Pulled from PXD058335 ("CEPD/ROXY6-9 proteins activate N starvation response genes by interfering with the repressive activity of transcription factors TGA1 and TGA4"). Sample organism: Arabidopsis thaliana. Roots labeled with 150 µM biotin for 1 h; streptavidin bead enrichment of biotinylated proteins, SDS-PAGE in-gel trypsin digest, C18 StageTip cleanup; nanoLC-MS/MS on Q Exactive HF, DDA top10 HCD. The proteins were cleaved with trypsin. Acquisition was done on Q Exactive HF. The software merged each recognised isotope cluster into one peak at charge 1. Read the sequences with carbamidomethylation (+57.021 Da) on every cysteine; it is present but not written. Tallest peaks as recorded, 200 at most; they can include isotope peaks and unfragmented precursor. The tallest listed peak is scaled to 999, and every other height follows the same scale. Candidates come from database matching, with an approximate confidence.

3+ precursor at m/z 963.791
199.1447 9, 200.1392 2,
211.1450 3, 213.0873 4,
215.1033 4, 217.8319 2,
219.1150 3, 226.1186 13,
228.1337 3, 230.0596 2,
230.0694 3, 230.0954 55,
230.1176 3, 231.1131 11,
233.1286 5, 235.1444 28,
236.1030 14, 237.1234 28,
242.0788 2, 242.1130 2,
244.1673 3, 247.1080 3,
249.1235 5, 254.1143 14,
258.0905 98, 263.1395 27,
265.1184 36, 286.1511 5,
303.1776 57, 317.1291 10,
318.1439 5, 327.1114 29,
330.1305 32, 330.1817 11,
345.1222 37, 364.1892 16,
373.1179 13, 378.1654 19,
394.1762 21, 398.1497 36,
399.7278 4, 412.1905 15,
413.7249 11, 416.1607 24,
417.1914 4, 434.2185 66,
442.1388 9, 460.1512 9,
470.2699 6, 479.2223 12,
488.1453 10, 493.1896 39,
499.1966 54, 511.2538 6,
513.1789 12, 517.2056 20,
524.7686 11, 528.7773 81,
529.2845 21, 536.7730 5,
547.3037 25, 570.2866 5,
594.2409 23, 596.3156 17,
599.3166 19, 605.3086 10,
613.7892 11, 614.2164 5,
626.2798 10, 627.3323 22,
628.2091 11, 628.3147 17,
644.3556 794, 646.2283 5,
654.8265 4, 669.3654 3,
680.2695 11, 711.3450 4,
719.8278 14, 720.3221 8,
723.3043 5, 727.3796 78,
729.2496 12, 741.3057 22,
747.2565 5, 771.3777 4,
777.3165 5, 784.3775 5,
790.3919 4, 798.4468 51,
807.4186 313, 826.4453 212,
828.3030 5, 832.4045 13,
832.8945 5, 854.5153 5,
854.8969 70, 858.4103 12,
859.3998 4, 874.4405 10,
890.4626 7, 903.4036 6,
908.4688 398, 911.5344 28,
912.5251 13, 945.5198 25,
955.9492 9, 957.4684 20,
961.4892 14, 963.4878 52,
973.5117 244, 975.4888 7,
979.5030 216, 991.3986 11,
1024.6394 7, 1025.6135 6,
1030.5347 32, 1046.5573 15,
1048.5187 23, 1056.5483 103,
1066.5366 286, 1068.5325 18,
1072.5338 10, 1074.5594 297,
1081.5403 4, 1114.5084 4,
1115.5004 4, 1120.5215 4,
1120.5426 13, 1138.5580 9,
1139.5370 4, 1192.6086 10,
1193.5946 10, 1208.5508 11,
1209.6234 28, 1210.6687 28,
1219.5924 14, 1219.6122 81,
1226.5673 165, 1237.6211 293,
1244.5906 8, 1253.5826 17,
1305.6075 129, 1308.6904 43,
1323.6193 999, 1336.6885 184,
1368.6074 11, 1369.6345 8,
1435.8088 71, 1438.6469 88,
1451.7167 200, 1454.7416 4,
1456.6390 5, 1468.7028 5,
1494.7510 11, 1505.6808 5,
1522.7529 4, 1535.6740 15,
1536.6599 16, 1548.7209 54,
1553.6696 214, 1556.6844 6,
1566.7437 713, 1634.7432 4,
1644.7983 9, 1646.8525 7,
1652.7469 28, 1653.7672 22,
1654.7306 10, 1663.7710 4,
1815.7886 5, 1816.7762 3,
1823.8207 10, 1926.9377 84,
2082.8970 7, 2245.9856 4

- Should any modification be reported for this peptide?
  Nope.

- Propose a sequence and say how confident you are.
  VVDREQVFTYVDDPCSATYPLMQR, probability 0.99

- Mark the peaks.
  1323.6193 y11
644.3556 y5
1566.7437 b13
908.4688 y7
807.4186 y6
1074.5594 b9
1237.6211 b10
1066.5366 y9
973.5117 b8
979.5030 y8
1553.6696 y13
826.4453 b7
1451.7167 b12
1336.6885 b11
1226.5673 y10
1305.6075 y11-H2O
1056.5483 b9-H2O
258.0905 int PC
1438.6469 y12
528.7773 b9-H2O^2
1219.6122 b10-H2O
727.3796 b6
434.2185 y3
303.1776 y2
230.0954 int PC-CO
1548.7209 b13-H2O
798.4468 a7
1308.6904 a11
493.1896 int YVDD
345.1222 int PCS
265.1184 int TY
330.1305 int VDD
327.1114 int PCS-H2O
235.1444 int YV-CO
1652.7469 y14
1209.6234 a10
237.1234 int TY-CO
263.1395 int YV
945.5198 a8
547.3037 y4
416.1607 int PCSA
1048.5187 y9-H2O
627.3323 y5-NH3
394.1762 int FTY-H2O
517.2056 int PCSAT
599.3166 b5
378.1654 int YVD
364.1892 b6^2
1536.6599 y13-NH3
412.1905 int FTY
1046.5573 a9
1535.6740 y13-H2O
961.4892 y8-H2O
719.8278 y12^2
373.1179 int DPC
832.4045 b14^2
231.1131 int FT-H2O
1208.5508 y10-H2O
680.2695 int PCSATY
613.7892 y10^2
524.7686 y9-H2O^2
413.7249 b7^2
1823.8207 b15
488.1453 int DDPC
199.1447 b2
460.1512 int DPCS
890.4626 y7-H2O
470.2699 b4
511.2538 int VFTY
286.1511 y2-NH3
249.1235 int FT
790.3919 y6-NH3
1634.7432 y14-H2O
1114.5084 b19-H2O^2
417.1914 y3-NH3
859.3998 y21^3
215.1033 int VD
213.0873 int DP
247.1080 int TY-H2O
228.1337 int QV
211.1450 int PL
200.1392 int QV-CO